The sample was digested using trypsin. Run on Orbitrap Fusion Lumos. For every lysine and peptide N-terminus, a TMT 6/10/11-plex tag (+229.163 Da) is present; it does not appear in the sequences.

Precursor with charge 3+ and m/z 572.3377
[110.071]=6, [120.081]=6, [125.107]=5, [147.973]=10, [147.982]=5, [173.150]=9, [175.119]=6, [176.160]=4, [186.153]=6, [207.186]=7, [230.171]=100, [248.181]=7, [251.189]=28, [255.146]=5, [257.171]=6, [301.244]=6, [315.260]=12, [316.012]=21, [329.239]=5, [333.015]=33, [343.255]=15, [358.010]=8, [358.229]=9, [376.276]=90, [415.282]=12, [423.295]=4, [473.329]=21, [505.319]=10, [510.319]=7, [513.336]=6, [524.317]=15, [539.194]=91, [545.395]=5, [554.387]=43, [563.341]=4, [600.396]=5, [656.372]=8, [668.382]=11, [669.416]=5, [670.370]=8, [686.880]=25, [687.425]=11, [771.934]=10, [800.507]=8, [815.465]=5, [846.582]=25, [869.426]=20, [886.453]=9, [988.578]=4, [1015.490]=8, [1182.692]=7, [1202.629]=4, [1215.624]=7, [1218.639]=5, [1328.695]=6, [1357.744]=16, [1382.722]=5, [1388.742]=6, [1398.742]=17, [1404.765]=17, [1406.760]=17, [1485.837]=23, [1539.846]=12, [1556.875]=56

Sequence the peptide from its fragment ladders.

The precursor has m/z 572.3377 and charge 3+, which gives a neutral mass of 1713.991 Da.

In the y series, reading runs from the C-terminus and begins at water plus a proton (19.018):
y1 376.276: +357.258 = K(+229.16)
y2 505.319: +129.043 = E
y3 668.382: +163.063 = Y
y 886.453: +218.071 = a mass that would fit A + M(+15.99), or M + S
y 1015.490: +129.037 = E
How far from the last y ion to MH+? 699.51 = a mass that would fit K(+229.16) + L/I, after taking off the terminal +229.16

What the steps support is [gap 699.51]E[gap 218.071]YEK; they leave the rest open.

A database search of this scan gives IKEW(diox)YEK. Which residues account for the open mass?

699.51: (tmt)-IK(tmt), 699.505 by calculation
218.071: W(diox), 218.069 by calculation
Whole peptide: calculated 1713.991 Da, measured 1713.991.

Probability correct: 90%
Fragment ions:
m/z 230.171: whole tag
m/z 315.260: a1
m/z 343.255: b1
m/z 376.276: y1
m/z 415.282: b3^2+
m/z 505.319: y2
m/z 524.317: b4^2+
m/z 668.382: y3
m/z 670.370: b6^2+
m/z 686.880: y6^2+
m/z 869.426: y4-NH3
m/z 886.453: y4
m/z 1015.490: y5